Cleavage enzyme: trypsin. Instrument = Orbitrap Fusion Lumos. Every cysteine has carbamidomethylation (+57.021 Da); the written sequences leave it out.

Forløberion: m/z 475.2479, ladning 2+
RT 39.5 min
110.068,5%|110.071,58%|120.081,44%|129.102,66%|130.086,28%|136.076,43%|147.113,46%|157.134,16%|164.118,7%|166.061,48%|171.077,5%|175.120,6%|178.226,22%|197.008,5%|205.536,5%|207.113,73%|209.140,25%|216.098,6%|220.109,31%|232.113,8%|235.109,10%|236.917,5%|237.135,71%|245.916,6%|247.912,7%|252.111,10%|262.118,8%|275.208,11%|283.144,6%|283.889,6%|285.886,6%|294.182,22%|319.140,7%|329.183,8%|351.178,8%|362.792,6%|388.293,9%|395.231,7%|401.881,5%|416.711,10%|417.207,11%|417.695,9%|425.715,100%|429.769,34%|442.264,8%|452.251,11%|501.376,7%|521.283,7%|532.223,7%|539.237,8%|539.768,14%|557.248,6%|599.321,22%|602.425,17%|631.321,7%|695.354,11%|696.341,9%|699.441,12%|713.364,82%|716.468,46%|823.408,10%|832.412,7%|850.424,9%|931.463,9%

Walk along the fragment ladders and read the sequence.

Taking the precursor at m/z 475.2479 with its charge of 2+, we get a neutral mass of 948.481 Da.

Reading from the C-terminal end, the y series starts at water plus a proton (19.018):
y1 147.113: +128.095 = K
y2 294.182: +147.069 = F
y3 395.231: +101.049 = T
y4 452.251: +57.020 = G
y5 599.321: +147.070 = F
y6 713.364: +114.043 = N
y7 850.424: +137.060 = H
Difference between MH+ and the last y ion: 99.06 = V

b series | from N-terminus | start H+ (1.007):
b2 237.135: +236.128 = a gap, perhaps H + V
b3 351.178: +114.043 = N

Spectrum assigned to VHNFGTFK (calc. 948.482 Da).

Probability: 99%
Interpreted peaks:
110.07	immonium H
120.08	immonium F
129.10	y1-H2O
130.09	y1-NH3
147.11	y1
209.14	a2
237.14	b2
252.11	int HN
262.12	int NF
294.18	y2
319.14	int NFG
351.18	b3
395.23	y3
416.71	y7-H2O^2+
425.72	y7^2+
452.25	y4
599.32	y5
695.35	y6-H2O
696.34	y6-NH3
713.36	y6
832.41	y7-H2O
850.42	y7